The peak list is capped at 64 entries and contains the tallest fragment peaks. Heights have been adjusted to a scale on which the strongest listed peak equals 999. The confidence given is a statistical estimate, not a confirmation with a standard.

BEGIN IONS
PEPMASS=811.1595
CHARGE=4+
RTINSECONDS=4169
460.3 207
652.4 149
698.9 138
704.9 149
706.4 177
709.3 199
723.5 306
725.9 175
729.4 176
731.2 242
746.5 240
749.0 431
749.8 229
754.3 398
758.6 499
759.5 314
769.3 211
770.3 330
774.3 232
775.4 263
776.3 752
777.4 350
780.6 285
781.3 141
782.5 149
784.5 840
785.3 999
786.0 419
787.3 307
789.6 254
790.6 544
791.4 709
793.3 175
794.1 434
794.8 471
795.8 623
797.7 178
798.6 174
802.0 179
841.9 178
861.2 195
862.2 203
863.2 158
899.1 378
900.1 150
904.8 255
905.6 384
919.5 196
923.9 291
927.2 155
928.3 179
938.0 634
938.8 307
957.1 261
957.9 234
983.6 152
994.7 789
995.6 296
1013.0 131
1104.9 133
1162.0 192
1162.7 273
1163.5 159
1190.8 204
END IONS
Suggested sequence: FILREDPAYLHYYDPAGGEDPLGAVH[Carbamidomethyl]LR - 0.35
Precursor neutral mass: 3240.609 Da
Peak assignments:
* 652.4 = y5
* 709.3 = y6
* 723.5 = y14^2+
* 774.3 = b6
* 781.3 = y15^2+
* 791.4 = y21^3+
* 899.1 = b14^2+
* 919.5 = y8
* 957.1 = y25^3+
* 994.7 = y26^3+
* 1162.0 = b20^2+

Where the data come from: For digestion, trypsin was used. How were the ions fragmented? By CID. Fragment masses are of low resolution, good to about 0.5 m/z.